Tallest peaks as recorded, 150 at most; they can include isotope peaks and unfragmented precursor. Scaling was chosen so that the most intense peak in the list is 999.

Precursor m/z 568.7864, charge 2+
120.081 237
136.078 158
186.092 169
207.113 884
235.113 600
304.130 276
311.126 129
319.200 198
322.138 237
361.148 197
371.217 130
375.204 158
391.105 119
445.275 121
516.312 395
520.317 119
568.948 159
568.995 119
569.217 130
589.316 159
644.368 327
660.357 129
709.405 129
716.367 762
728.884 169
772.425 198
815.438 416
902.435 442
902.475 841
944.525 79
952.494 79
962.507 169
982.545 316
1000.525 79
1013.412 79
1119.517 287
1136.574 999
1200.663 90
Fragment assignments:
m/z 319.20: y3
m/z 716.37: y6
m/z 815.44: y7
m/z 902.48: y8
m/z 235.11: b2
m/z 322.14: b3
m/z 304.13: b3-H2O
m/z 207.11: a2
m/z 1136.57: p
m/z 120.08: F immonium
m/z 136.08: Y immonium
Top hit: SFSVFSYATK
ID confidence: 90%
Close rivals: nothing close
Modifications: none; Chemical formula: C54H77N11O16; Intensity explained: 55%; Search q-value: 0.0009; Protein match: C-reactive protein (Crp, P14847); Position in protein: 67-76; Protein's organism: Mus musculus; Precursor neutral mass: 1135.558 Da; Order not shown by the fragments: S1-F2, F5-Y7, A8-K10

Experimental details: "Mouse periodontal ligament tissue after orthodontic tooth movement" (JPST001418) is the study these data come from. Biological source: Mus musculus. Conditions of this sample: strain: C57BL/6J; material: periodontal ligament, mesial side (compression); treatment: orthodontic tooth movement (Ni-Ti coil spring, 25 gf); time: 14 days. The sample was digested using trypsin. Acquisition instrument: TripleTOF 5600.